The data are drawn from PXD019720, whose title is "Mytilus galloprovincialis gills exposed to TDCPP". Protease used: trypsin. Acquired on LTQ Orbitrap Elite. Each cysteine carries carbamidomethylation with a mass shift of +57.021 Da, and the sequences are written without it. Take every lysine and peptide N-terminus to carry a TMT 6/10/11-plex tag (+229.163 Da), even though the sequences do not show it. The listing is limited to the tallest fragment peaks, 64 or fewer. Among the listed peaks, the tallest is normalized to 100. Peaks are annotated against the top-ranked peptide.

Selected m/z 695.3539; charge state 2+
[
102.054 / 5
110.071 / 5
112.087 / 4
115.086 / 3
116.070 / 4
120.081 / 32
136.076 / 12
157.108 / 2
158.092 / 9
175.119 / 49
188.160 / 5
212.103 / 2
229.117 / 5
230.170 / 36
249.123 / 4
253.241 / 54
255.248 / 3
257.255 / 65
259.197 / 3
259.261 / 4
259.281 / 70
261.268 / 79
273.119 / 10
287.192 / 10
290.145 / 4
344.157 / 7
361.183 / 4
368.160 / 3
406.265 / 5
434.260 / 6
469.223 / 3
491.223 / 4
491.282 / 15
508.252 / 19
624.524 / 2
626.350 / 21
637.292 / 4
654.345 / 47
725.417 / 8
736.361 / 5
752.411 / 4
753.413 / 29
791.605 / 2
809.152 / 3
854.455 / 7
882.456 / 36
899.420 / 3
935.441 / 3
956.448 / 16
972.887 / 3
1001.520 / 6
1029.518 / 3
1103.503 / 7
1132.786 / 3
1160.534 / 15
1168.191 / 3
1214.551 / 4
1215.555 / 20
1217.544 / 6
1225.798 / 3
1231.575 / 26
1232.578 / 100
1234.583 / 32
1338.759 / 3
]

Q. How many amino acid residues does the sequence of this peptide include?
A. The peptide is 10 residues long.

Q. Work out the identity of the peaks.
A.
* 175.119 = y1 +R
* 290.145 = y2 +D
* 361.183 = y3 +A
* 508.252 = y4 +F
* 637.292 = y5 +E
* 736.361 = y6 +V
* 899.420 = y7 +Y
* 956.448 = y8 +G
* 287.192 = b1 +G
* 434.260 = b2 +F
* 491.282 = b3 +G
* 654.345 = b4 +Y
* 753.413 = b5 +V
* 882.456 = b6 +E
* 1029.518 = b7 +F
* 157.108 = y1-H2O
* 158.092 = y1-NH3
* 273.119 = y2-NH3
* 344.157 = y3-NH3
* 491.223 = y4-NH3
* 259.197 = a1
* 406.265 = a2
* 626.350 = a4
* 725.417 = a5
* 854.455 = a6
* 368.160 = internal FGY
* 102.054 = imm(E)
* 112.087 = imm(R-NH3)
* 120.081 = imm(F)
* 136.076 = imm(Y)
* 230.170 = whole tag

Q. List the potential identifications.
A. GFGYVEFADR - 99%

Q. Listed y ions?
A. y1, y2, y3, y4, y5, y6, y7 and y8.

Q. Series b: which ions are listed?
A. b1, b2, b3, b4, b5, b6 and b7.

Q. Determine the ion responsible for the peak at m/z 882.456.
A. The ion at m/z 882.456 is b6, corresponding to the first 6 residues (GFGYVE), charge 1+.